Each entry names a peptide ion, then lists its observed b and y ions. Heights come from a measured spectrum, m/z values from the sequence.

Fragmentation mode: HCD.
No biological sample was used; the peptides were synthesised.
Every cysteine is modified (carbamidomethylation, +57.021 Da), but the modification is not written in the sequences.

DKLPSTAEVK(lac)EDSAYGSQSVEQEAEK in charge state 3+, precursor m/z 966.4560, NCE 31
147.11 31 = y1
244.13 41 = b2
276.16 10 = y2
347.19 39 = y3
357.21 59 = b3
460.22 12 = y8 2+
471.25 43 = b9 2+
476.24 70 = y4
571.31 11 = b10 2+
596.28 24 = y11 2+
604.29 24 = y5
635.83 9 = b11 2+
642.35 17 = b6
733.34 52 = y6
736.86 4 = b13 2+
832.40 25 = y7
842.43 31 = b8
919.44 80 = y8
941.49 33 = b9
978.94 4 = y17 2+
1047.50 20 = y9
1092.99 7 = y19 2+
1134.53 16 = y10
1141.61 23 = b10
1191.55 100 = y11
1270.65 22 = b11
1354.61 59 = y12
1425.65 28 = y13
1512.68 4 = y14
1543.75 25 = b14
1627.71 3 = y15

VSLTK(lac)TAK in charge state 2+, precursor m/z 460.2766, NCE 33
147.11 10 = y1
187.11 22 = b2
218.15 8 = y2
301.18 3 = b5 2+
310.68 2 = y5 2+
319.20 25 = y3
367.23 2 = y6 2+
519.31 23 = y4
620.36 62 = y5
733.45 56 = y6
820.48 100 = y7

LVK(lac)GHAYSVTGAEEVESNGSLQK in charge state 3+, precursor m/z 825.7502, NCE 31
138.09 1 = y2 2+
147.11 100 = y1
213.16 16 = b2
238.15 1 = y4 2+
275.17 52 = y2
388.26 8 = y3
413.28 15 = b3
464.75 5 = b8 2+
470.30 2 = b4
475.29 15 = y4
514.28 13 = b9 2+
532.31 31 = y5
564.81 4 = b10 2+
593.32 34 = b11 2+
607.36 16 = b5
628.84 17 = b12 2+
678.39 25 = b6
693.36 28 = b13 2+
733.38 2 = y7
757.88 22 = b14 2+
774.38 13 = y15 2+
807.41 53 = b15 2+
841.46 17 = b7
899.43 16 = y17 2+
928.49 32 = b8
961.49 8 = y9
1027.56 43 = b9
1044.50 8 = b20 2+
1128.60 24 = b10
1185.63 10 = b11
1256.66 13 = b12
1385.71 7 = b13
1514.75 8 = b14

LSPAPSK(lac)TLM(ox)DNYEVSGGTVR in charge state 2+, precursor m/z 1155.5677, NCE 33
175.12 51 = y1
201.12 8 = b2
298.18 8 = b3
369.21 8 = b4
489.28 28 = y5
553.30 15 = b6
576.31 93 = y6
675.38 60 = y7
804.42 45 = y8
967.48 39 = y9
971.46 97 = y17 2+
1006.98 13 = y18 2+
1055.51 55 = y19 2+
1081.53 100 = y10
1196.55 75 = y11
1343.59 52 = y12
1456.67 51 = y13
1557.72 66 = y14
1757.84 13 = y15
1844.87 8 = y16
1878.88 18 = b17
1941.92 23 = y17

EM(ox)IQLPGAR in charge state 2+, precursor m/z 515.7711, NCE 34
175.12 89 = y1
277.09 22 = b2
303.18 9 = y3
400.23 100 = y4
513.31 44 = y5
631.31 5 = b5
641.37 45 = y6
754.46 51 = y7

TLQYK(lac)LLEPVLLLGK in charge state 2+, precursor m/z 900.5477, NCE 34
147.11 28 = y1
204.13 38 = y2
215.14 55 = b2
317.22 30 = y3
343.20 52 = b3
430.30 40 = y4
506.26 14 = b4
543.39 39 = y5
739.51 100 = y7
868.55 37 = y8
981.63 50 = y9
1094.72 51 = y10
1294.83 22 = y11
1457.90 14 = y12